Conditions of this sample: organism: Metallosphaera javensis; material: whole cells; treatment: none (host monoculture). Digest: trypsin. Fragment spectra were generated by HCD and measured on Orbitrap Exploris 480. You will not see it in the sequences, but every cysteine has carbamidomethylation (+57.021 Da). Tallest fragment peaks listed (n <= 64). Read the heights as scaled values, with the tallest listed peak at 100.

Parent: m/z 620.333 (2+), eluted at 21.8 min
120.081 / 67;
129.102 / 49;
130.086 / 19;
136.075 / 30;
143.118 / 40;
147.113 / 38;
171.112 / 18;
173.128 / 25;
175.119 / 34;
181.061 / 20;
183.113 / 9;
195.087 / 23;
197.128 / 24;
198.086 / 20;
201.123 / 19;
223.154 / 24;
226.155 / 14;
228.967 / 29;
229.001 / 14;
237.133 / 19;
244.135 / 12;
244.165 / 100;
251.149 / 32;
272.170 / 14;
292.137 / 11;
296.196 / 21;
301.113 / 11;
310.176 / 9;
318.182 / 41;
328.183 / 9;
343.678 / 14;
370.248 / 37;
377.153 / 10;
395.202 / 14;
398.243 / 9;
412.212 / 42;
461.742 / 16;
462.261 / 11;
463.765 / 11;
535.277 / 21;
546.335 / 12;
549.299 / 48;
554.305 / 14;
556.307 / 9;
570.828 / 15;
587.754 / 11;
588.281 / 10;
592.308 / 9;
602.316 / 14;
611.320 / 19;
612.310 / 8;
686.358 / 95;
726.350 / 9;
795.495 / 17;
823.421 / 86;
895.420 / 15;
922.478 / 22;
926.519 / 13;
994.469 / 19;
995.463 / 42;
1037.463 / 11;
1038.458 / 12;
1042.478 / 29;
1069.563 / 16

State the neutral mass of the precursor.
Taking the proton mass 1.00728 off the m/z and then multiplying by 2 gives 1238.651 Da.

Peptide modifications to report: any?
No modification to report.

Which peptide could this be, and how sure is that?
GIFVHHSSISR
ID confidence: firm

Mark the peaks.
y1 (175.119); y4 (462.261); y5 (549.299); y6 (686.358); y6++ (343.678); y7 (823.421); y7++ (412.212); y8 (922.478); y8++ (461.742); y9 (1069.563); y9++ (535.277); b2 (171.112); b3 (318.182); b5 (554.305); a2 (143.118); parent-H2O++ (611.320); imm(F) (120.081)

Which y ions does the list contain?
y1, y4, y5, y6, y7, y8 and y9.

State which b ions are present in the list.
b2, b3 and b5.

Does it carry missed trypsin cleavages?
No.

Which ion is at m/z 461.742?
m/z 461.742 is labelled y8++, which refers to the last 8 residues (VHHSSISR), charge 2+.